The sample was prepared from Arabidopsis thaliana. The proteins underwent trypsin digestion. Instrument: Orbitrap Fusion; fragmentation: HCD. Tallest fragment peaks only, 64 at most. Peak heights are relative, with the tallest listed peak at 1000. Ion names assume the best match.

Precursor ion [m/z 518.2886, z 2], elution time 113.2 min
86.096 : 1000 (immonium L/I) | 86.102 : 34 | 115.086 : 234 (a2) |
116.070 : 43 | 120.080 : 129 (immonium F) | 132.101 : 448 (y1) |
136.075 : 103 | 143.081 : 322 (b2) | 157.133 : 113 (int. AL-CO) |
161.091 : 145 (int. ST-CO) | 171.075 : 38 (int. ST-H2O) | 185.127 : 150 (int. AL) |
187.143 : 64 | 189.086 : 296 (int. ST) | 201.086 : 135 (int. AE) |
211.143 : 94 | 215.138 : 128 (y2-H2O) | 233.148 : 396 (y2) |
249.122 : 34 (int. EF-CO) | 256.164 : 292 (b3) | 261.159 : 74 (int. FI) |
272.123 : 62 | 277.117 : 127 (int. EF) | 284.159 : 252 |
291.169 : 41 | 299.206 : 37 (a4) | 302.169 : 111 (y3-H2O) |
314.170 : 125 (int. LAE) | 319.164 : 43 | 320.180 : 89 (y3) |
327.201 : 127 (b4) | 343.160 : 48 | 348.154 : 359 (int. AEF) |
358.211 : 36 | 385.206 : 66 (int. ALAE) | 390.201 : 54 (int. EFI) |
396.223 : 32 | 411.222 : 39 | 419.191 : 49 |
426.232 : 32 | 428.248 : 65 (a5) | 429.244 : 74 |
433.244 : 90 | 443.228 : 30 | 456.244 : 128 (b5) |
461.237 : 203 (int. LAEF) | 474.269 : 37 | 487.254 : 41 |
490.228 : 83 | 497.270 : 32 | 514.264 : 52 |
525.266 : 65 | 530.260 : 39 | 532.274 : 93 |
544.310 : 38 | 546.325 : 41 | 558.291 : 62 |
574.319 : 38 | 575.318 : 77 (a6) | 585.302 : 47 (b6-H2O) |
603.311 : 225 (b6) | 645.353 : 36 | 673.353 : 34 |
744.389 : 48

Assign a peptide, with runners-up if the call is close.
AALAEFISTL
Probability correct: 0.99

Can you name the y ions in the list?
y1, y2 and y3.

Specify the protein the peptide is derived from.
Aquaporin TIP1-1 (TIP1-1, P25818), residues 22 to 31; it is shared, with other genes numbering 3.

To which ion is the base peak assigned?
At m/z 86.096: immonium L/I, corresponding to the immonium ion of leucine or isoleucine.